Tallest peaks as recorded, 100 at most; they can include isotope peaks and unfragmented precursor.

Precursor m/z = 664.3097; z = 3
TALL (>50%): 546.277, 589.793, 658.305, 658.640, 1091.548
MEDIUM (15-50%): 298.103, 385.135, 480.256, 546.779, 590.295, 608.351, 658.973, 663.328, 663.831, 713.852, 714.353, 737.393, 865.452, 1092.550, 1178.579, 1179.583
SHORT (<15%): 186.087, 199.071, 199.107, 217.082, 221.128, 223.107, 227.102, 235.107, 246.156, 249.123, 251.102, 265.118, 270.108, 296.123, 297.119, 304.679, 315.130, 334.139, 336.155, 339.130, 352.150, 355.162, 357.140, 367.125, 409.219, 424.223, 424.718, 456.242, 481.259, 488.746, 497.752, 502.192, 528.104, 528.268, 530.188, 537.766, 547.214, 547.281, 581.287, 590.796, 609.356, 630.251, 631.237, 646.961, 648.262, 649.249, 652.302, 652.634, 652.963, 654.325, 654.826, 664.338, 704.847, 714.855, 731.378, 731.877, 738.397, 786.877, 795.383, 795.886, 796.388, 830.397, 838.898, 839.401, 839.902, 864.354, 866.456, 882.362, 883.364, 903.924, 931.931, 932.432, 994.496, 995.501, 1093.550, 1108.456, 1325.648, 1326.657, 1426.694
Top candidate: QGESYTFSPEQEKAYAR (prob. 0.99)
Molecular formula: C87H127N23O31 | Calculated mass: 1989.9068 Da | Matched intensity: 85% | From protein: Uncharacterized protein (CTHT_0040850, G0SA34) | Protein positions: 380-396 | Organism: Chaetomium thermophilum | Precursor neutral mass: 1989.907 Da | Residues whose order the peaks leave open: A16-R17
Fragment annotation:
m/z 186.09: b2
m/z 199.07: internal ES-H2O
m/z 199.11: internal PE-CO
m/z 217.08: internal ES
m/z 221.13: internal TF-CO
m/z 223.11: internal SY-CO
m/z 227.10: internal PE
m/z 235.11: internal FS
m/z 246.16: y2
m/z 249.12: internal TF
m/z 251.10: internal SY
m/z 265.12: internal YT
m/z 297.12: b3-H2O
m/z 298.10: b3-NH3
m/z 304.68: y5(2+)
m/z 315.13: b3
m/z 334.14: internal SYT-H2O
m/z 336.16: internal TFS
m/z 352.15: internal SYT
m/z 355.16: internal PEQ
m/z 385.14: b4-NH3
m/z 409.22: y3
m/z 424.22: y7-H2O(2+)
m/z 424.72: y7-NH3(2+)
m/z 480.26: y4
m/z 481.26: y4+i
m/z 488.75: y8-H2O(2+)
m/z 497.75: y8(2+)
m/z 537.77: y9-NH3(2+)
m/z 546.28: y9(2+)
m/z 546.78: y9(2+)+i
m/z 547.21: b5-H2O
m/z 547.28: y9(2+)+2i
m/z 589.79: y10(2+)
m/z 590.30: y10(2+)+i
m/z 590.80: y10(2+)+2i
m/z 608.35: y5
m/z 609.36: y5+i
m/z 648.26: b6-H2O
m/z 649.25: b6-NH3
m/z 654.33: y11-H2O(2+)
m/z 654.83: y11-H2O(2+)+i
m/z 658.31: precursor-H2O(3+)
m/z 658.64: precursor-H2O(3+)+i
m/z 658.97: precursor-H2O(3+)+2i
m/z 704.85: y12-H2O(2+)
m/z 713.85: y12(2+)
m/z 714.35: y12(2+)+i
m/z 714.86: y12(2+)+2i
m/z 737.39: y6
m/z 738.40: y6+i
m/z 786.88: y13-NH3(2+)
m/z 795.38: y13(2+)
m/z 795.89: y13(2+)+i
m/z 796.39: y13(2+)+2i
m/z 838.90: y14(2+)
m/z 839.40: y14(2+)+i
m/z 839.90: y14(2+)+2i
m/z 865.45: y7
m/z 866.46: y7+i
m/z 882.36: b8-H2O
m/z 883.36: b8-H2O+i
m/z 931.93: y16(2+)
m/z 932.43: y16(2+)+i
m/z 994.50: y8
m/z 995.50: y8+i
m/z 1091.55: y9
m/z 1092.55: y9+i
m/z 1093.55: y9+2i
m/z 1108.46: b10-H2O
m/z 1178.58: y10
m/z 1179.58: y10+i
m/z 1325.65: y11
m/z 1326.66: y11+i
m/z 1426.69: y12

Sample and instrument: Taxon: Thermochaetoides thermophila. Sample conditions: material: purified mitochondrial complex I. Enzymatic digestion was performed using trypsin. Fragmentation: HCD; instrument: Orbitrap Fusion Lumos.